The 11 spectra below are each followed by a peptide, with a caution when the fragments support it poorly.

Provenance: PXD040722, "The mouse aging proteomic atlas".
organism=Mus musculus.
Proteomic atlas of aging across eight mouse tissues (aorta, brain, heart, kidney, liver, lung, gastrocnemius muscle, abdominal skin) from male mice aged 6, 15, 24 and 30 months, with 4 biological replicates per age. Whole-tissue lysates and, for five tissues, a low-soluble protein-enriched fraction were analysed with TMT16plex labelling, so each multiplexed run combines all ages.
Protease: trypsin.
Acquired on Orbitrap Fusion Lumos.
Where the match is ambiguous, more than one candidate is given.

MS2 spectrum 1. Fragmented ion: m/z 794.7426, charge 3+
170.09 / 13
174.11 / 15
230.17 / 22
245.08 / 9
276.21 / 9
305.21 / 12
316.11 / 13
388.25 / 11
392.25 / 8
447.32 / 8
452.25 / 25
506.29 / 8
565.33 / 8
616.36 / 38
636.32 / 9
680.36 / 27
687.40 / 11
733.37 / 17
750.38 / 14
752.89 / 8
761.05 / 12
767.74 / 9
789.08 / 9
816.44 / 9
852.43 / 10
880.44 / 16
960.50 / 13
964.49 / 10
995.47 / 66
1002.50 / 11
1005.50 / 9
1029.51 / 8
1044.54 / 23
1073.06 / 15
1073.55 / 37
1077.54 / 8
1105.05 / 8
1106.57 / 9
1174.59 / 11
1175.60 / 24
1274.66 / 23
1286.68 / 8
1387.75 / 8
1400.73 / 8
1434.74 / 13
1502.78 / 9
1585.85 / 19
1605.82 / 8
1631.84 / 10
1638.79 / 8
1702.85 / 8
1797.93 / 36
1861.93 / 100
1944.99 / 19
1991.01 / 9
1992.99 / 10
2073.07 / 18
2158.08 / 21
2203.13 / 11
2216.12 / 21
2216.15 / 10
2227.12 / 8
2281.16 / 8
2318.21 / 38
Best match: unassigned

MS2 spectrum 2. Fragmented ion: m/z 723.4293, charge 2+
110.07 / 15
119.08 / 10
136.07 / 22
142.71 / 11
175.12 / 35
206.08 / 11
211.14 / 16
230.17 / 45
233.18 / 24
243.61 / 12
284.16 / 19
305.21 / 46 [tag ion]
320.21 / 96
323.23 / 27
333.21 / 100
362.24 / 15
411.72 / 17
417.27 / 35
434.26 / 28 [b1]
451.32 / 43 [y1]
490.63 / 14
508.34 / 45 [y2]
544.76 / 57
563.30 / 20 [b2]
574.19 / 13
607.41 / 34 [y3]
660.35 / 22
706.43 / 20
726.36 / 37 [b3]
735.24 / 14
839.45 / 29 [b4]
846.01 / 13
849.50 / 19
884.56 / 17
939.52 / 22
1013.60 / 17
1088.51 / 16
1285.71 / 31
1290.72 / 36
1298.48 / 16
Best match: (+304.21)-EEYIVGK(+304.21), 0.80

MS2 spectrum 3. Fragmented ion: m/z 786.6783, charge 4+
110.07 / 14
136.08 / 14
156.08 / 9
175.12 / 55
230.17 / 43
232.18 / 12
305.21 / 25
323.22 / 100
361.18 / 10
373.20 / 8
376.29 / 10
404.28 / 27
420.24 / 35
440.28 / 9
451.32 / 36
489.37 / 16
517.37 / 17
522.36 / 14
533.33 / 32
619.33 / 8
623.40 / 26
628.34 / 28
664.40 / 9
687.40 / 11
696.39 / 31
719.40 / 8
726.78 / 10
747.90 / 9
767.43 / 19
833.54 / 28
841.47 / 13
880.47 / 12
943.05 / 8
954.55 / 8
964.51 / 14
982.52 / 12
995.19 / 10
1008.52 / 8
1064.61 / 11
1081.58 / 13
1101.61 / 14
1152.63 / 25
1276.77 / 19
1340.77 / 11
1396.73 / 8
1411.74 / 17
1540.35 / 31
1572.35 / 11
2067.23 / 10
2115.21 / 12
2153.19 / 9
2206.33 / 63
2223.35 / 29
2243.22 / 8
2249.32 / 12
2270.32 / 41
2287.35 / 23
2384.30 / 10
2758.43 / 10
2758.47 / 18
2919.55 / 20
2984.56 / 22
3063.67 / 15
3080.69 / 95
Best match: none found

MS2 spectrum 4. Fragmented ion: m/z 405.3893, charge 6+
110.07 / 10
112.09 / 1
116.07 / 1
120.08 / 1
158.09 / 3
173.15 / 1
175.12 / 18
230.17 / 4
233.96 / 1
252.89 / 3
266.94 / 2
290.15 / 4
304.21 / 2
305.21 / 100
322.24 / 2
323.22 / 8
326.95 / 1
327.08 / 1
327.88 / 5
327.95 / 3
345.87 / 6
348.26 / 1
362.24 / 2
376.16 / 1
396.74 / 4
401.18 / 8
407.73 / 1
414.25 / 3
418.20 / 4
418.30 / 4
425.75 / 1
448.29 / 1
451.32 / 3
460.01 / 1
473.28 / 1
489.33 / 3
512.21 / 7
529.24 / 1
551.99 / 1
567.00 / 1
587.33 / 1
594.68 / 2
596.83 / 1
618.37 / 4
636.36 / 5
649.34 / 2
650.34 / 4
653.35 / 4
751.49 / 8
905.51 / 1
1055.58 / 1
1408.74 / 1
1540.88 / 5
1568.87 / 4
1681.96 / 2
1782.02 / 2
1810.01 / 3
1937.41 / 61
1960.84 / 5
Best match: not identified

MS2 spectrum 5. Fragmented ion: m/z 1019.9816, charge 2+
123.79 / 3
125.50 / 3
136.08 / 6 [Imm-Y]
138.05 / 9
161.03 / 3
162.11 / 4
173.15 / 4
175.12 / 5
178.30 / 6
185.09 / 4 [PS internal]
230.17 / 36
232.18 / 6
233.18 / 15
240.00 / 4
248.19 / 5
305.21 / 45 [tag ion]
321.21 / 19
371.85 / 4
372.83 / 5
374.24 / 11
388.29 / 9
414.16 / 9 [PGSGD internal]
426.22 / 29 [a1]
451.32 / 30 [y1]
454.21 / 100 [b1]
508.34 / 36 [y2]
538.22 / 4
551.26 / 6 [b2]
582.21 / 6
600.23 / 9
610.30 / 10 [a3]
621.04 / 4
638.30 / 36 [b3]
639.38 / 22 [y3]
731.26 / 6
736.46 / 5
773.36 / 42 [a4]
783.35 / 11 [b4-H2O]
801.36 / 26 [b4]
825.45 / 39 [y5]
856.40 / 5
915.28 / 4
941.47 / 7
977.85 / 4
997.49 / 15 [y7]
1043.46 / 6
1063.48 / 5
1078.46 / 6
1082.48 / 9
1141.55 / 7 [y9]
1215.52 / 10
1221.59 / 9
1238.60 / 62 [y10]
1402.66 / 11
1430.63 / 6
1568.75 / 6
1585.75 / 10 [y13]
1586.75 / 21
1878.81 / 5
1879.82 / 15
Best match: [+304.2071]-C[+45.9877]PSYPGSGDGEMGK[+304.2071], 0.90
Protein: GDP-mannose 4,6 dehydratase (Gmds, Q8K0C9)
Species: Mus musculus

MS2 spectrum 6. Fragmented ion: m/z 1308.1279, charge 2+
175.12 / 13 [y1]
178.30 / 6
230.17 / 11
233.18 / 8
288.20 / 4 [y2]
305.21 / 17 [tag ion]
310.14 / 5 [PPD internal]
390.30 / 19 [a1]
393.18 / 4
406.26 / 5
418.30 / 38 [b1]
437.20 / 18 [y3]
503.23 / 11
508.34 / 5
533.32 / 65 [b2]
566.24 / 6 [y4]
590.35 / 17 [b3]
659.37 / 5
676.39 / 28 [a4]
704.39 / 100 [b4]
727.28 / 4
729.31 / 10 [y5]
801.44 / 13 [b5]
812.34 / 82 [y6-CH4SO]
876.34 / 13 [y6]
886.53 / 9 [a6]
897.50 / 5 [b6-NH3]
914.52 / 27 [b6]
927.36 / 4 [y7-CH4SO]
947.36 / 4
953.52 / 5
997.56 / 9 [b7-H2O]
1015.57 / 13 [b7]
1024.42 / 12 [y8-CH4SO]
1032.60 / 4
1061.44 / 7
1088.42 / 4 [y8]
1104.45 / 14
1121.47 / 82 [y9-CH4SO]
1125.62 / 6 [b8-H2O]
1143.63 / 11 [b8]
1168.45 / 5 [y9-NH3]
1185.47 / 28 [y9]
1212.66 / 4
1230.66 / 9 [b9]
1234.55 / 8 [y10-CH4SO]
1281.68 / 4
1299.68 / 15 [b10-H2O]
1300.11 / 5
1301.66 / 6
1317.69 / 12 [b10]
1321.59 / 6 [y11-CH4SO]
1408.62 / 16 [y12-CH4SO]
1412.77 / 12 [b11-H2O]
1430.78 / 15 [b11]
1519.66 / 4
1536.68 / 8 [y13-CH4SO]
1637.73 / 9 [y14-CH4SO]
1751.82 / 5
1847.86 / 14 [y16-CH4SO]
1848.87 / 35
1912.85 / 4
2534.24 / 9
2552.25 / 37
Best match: [+304.2071]-LDGNPLTQSSLPPDM[+15.9949]YEC[+45.9877]LR, 0.90
Protein: Lumican (Lum, P51885)
Species: Mus musculus

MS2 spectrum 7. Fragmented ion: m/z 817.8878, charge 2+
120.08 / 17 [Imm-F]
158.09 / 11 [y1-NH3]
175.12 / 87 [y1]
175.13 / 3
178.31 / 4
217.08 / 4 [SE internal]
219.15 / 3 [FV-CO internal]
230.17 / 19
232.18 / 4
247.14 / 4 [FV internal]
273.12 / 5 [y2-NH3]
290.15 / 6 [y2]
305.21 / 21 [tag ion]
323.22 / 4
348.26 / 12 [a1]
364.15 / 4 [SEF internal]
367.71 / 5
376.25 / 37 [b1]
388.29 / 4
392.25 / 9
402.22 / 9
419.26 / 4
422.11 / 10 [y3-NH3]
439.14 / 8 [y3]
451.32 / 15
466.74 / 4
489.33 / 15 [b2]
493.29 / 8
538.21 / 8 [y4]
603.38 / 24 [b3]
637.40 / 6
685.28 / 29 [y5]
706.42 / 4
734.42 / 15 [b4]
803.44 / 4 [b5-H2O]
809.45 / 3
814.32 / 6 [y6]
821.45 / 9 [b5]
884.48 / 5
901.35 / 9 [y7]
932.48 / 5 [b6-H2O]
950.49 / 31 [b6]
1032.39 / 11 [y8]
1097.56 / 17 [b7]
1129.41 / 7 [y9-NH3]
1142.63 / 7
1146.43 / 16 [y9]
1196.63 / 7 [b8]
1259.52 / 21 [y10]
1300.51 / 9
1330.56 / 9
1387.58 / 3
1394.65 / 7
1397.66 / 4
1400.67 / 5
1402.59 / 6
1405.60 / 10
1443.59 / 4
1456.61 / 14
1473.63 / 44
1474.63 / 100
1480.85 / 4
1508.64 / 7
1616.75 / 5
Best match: [+304.2071]-ALNMSEFVC[+45.9877]DR, 0.90
Protein: Ubiquitin carboxyl-terminal hydrolase 4 (Usp4, P35123)
Species: Mus musculus

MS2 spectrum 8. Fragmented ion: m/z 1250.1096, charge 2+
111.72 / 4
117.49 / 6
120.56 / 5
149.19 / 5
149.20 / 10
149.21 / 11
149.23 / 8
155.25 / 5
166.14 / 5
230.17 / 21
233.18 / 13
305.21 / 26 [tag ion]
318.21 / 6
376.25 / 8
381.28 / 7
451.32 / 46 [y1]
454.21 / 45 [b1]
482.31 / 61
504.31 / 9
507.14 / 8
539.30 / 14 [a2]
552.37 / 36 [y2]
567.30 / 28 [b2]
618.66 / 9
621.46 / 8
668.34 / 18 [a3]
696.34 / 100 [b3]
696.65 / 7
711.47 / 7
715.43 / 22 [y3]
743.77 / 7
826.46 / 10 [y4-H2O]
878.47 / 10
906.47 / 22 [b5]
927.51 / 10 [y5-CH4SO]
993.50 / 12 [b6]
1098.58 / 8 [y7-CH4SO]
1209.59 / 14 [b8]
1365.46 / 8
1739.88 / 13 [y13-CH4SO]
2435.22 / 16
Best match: [+304.2071]-C[+45.9877]LEPLSSEQGNM[+15.9949]EYTK[+304.2071], 0.90
Protein: HEAT repeat-containing protein 1 (Heatr1, G3X9B1)
Species: Mus musculus

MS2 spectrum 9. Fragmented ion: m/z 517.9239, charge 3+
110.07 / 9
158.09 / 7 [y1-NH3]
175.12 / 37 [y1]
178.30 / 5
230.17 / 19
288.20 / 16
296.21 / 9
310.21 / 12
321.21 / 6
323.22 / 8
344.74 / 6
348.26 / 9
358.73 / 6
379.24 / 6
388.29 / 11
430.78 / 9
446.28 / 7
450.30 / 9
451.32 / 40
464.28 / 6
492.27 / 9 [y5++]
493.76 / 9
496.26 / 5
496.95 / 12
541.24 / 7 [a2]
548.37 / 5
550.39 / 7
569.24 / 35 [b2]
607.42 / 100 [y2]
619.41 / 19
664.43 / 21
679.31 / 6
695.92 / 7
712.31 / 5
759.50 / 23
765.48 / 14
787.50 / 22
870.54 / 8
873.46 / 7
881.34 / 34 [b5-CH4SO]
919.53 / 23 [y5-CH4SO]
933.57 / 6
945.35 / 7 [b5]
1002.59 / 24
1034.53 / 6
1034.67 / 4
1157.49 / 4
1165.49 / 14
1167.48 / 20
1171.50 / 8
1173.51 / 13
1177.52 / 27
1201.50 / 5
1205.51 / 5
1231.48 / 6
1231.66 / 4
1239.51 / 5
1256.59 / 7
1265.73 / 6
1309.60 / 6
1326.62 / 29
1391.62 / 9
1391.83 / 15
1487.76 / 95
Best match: [+304.2071]-C[+45.9877]DM[+15.9949]NDK[+304.2071]R, 0.90
Protein: Ras-related protein Rab-8B (Rab8b, P61028)
Species: Mus musculus

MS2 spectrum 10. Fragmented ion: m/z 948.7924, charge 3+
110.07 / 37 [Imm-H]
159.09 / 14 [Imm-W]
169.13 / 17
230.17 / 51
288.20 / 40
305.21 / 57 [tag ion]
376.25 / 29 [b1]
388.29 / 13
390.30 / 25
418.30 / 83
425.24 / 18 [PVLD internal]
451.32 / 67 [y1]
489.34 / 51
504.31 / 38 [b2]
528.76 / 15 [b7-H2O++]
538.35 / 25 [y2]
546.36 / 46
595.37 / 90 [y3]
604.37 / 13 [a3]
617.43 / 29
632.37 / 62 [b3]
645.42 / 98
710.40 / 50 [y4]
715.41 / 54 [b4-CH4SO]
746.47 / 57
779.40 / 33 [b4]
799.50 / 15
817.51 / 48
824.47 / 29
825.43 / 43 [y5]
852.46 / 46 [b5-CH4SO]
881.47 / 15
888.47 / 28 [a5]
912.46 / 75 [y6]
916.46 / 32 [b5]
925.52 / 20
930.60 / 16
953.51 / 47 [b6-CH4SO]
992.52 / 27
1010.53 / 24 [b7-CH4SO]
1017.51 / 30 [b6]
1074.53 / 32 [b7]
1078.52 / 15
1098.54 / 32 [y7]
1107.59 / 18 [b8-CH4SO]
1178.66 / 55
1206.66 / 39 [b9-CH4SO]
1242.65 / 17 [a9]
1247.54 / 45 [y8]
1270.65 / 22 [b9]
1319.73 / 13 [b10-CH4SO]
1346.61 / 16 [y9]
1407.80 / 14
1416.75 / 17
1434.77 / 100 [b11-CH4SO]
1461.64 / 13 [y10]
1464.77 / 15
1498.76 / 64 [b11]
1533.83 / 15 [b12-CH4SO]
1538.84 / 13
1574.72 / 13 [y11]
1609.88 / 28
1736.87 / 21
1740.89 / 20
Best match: [+304.2071]-AQQM[+15.9949]HTGPVLDVC[+45.9877]WSDDGSK[+304.2071], 0.90

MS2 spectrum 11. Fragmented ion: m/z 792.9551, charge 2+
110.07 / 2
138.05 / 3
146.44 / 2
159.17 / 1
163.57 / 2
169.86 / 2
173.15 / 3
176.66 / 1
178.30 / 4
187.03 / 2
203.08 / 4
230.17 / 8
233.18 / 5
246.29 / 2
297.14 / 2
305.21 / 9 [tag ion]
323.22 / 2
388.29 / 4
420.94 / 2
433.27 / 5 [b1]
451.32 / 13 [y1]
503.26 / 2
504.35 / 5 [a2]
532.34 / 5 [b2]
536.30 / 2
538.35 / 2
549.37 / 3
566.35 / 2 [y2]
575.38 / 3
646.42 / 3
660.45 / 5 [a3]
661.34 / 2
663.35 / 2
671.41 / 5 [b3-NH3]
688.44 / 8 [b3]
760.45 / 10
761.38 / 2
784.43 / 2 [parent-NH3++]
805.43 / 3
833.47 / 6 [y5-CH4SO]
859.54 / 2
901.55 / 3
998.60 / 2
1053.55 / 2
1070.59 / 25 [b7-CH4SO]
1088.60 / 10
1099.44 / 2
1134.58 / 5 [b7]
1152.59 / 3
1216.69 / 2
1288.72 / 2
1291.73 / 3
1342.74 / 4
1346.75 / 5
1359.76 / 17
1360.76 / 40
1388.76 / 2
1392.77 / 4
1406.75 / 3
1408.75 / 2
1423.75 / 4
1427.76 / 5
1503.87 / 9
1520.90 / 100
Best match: (+304.21)-QVRPM(+15.99)SDK(+304.21), 0.90
Intensity explained: 24%
Protein: Kinesin-like protein KIF21A (Kif21a, Q9QXL2)
Species: Mus musculus